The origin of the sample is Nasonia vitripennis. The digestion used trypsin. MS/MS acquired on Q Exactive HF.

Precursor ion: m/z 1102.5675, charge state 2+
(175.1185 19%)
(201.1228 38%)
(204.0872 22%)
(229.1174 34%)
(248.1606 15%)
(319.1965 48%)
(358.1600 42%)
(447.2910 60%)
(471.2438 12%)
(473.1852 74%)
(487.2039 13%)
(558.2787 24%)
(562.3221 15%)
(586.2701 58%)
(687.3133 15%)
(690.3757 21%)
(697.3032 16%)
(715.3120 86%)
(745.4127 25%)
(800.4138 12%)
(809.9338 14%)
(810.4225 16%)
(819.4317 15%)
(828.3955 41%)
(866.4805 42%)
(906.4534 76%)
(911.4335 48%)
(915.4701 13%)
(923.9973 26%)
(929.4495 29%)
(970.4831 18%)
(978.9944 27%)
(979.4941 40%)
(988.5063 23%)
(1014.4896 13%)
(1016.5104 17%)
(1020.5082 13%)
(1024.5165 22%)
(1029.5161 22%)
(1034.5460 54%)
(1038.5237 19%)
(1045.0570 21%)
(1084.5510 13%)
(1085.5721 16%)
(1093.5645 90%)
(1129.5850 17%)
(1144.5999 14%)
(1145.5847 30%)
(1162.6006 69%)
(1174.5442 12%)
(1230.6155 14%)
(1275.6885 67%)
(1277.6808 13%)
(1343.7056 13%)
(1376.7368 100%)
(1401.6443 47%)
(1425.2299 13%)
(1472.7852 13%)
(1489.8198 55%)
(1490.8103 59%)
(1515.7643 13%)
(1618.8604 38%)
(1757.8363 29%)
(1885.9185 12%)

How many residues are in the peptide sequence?
Its length is 19 residues.

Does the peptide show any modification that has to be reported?
Nope.

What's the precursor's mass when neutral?
Applying (m/z − 1.00728) × 2 yields 2203.120 Da.

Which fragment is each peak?
248.16 is y2, 319.20 is y3, 447.29 is y4, 562.32 is y5, 690.38 is y6, 906.45 is y8, 1034.55 is y9, 1162.60 is y10, 1275.69 is y11, 1376.74 is y12, 1489.82 is y13, 745.41 is y13^2, 1618.86 is y14, 809.93 is y14^2, 866.48 is y15^2, 924.00 is y16^2, 988.51 is y17^2, 1045.06 is y18^2, 229.12 is b2, 358.16 is b3, 473.19 is b4, 586.27 is b5, 715.31 is b6, 828.40 is b7, 929.45 is b8, 1757.84 is b15, 1885.92 is b16, 978.99 is b17^2, 1029.52 is b18^2, 1144.60 is y10-H2O, 1145.58 is y10-NH3, 1472.79 is y13-NH3, 915.47 is y16-NH3^2, 979.49 is y17-H2O^2, 697.30 is b6-H2O, 911.43 is b8-H2O, 1024.52 is b9-H2O, 970.48 is b17-NH3^2, 1020.51 is b18-H2O^2, 201.12 is a2, 558.28 is a5, 687.31 is a6, 1093.56 is prec-H2O^2, 471.24 is internal LEDL, 487.20 is internal EDLE, 1490.81 is y13 iso1

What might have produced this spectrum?
DLEDLELTIQKSEQDKATK, probability 0.99

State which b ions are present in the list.
b2, b3, b4, b5, b6, b7, b8, b15, b16, b17 and b18.

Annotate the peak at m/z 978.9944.
At m/z 978.9944 the ion is b17^2, which denotes the first 17 residues (DLEDLELTIQKSEQDKA), charge 2+.

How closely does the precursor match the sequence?
The computed m/z is 1102.5683; the error is therefore -0.7 ppm.